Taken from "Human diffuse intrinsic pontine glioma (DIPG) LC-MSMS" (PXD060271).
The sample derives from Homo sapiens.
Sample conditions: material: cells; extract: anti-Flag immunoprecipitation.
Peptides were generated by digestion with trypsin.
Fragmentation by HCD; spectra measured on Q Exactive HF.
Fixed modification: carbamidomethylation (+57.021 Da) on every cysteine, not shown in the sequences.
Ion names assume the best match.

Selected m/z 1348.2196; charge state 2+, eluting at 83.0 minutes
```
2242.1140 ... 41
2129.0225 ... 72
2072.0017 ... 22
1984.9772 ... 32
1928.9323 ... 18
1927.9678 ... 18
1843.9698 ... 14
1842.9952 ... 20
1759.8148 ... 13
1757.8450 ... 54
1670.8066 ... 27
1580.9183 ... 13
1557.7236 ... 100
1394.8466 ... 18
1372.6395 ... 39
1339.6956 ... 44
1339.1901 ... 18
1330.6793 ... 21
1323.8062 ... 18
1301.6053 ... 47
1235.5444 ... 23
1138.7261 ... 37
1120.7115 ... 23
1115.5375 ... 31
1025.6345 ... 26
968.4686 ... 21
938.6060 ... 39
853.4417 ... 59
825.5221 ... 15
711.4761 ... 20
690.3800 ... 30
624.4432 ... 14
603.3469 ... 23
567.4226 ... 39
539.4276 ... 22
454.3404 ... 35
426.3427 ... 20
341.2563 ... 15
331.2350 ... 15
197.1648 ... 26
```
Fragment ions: y3 331.2350 | y6 603.3469 | y7 690.3800 | y8 853.4417 | y9 968.4686 | y10 1115.5375 | y12 1301.6053 | y13 1372.6395 | y15 1557.7236 | y16 1670.8066 | y17 1757.8450 | y19 1927.9678 | y20 1984.9772 | y21 2072.0017 | y22 2129.0225 | y23 2242.1140 | b3 341.2563 | b4 454.3404 | b5 567.4226 | b6 624.4432 | b7 711.4761 | b9 825.5221 | b10 938.6060 | b11 1025.6345 | b12 1138.7261 | b14 1323.8062 | b15 1394.8466 | b17 1580.9183 | b19 1842.9952 | b12-H2O 1120.7115 | a4 426.3427 | a5 539.4276 | parent-NH3^2+ 1339.6956
Putative peptide: KVLILGSGGLSIGQAGEFDYSGSQAIK
ID confidence: 99%
Could also be: n/a
Monoisotopic mass: 2694.4228 Da | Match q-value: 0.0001 | Source protein: Multifunctional protein CAD (CAD, P27708) | Location: 395-421 | Species: Homo sapiens | Residues whose order the peaks leave open: K1-L3, G13-Q14, G16-E17, G22-Q24, A25-K27